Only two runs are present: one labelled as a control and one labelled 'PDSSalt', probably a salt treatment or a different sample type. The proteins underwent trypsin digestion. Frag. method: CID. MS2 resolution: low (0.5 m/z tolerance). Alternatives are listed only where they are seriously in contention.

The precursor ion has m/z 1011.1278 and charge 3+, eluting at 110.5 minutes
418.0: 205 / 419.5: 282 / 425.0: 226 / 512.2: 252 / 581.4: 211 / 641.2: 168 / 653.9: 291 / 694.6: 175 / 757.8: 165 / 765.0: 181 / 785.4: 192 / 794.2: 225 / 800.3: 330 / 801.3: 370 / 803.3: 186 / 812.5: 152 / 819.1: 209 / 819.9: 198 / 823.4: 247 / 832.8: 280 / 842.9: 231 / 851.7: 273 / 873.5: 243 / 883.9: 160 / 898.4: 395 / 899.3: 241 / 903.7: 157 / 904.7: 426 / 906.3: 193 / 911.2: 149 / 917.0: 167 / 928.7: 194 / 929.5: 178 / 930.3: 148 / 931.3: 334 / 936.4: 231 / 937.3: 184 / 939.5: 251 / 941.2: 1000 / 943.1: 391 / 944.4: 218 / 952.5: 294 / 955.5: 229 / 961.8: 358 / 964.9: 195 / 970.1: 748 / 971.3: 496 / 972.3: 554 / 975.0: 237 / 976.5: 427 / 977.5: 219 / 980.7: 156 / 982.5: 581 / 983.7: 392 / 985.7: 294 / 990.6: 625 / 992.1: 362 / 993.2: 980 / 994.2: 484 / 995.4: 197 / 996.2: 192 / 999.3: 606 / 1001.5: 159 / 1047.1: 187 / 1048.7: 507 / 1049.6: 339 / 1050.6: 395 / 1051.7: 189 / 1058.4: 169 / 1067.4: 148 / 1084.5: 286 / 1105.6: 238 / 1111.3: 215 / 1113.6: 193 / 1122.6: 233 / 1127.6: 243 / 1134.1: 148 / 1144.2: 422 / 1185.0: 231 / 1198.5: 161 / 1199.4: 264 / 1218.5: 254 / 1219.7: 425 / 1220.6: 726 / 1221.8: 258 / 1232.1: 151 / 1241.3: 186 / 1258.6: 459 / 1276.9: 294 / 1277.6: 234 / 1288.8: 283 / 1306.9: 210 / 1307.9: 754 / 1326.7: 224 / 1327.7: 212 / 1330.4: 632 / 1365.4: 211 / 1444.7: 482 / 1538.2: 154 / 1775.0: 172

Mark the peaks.
b3	418.0
y4	512.2
y5	641.2
y15^2 or y7-17	794.2
b14-18^2	800.3
y16^2	851.7
y8	898.4
y8 iso1	899.3
y18^2	964.9
b8	976.5
b8 iso1	977.5
b19^2	1067.4
b20^2	1111.3
y21^2	1122.6
y11	1258.6
y24^2	1307.9
b11	1330.4
y25^2	1365.4

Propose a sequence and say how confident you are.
{"(ac)-MEDPC(cam)LSTQLIDGDGVFNVSGLESFMK": "99%"}

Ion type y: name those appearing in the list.
y4, y5, y8, y11, y16, y18, y21, y24 and y25.

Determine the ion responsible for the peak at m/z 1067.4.
The ion at m/z 1067.4 is b19^2, corresponding to the first 19 residues (MEDPCLSTQLIDGDGVFNV), charge 2+.

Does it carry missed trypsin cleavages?
The peptide contains none.